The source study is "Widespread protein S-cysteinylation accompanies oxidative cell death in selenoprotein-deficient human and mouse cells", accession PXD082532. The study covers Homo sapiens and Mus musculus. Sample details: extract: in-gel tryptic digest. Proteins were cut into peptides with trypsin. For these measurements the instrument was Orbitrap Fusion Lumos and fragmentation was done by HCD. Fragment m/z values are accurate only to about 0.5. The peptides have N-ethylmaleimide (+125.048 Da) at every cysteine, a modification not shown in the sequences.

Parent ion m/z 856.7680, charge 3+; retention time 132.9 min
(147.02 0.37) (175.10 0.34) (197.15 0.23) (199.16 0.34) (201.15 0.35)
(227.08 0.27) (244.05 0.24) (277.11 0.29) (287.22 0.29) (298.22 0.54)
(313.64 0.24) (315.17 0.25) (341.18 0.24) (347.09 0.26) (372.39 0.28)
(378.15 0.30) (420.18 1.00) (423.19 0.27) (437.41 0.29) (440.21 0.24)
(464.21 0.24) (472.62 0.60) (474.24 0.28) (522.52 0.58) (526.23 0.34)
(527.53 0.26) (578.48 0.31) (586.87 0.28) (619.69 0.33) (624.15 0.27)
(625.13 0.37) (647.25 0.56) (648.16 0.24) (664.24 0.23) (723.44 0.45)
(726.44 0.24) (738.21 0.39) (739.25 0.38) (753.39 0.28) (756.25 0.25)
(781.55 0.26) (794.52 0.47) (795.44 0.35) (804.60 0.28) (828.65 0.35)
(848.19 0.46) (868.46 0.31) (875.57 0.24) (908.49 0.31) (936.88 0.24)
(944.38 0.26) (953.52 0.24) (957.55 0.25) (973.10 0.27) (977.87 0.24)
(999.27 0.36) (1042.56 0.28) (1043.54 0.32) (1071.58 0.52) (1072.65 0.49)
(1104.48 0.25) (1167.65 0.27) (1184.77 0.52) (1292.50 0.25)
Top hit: [Acetyl]-FDDLNPEAVEVLLNYAYTAQLK - moderate
Precursor neutral mass: 2567.282 Da
Ions assigned:
147.02  y_1
277.11  a_2
287.22  b_2-H2O
420.18  b_3
437.41  b_7²⁺
586.87  b_10²⁺
647.25  b_5
648.16  b_5 isotope
723.44  y_6
794.52  y_7
944.38  b_8
957.55  y_8
1043.54  b_9
1071.58  y_9
1167.65  y_10-NH3
1184.77  y_10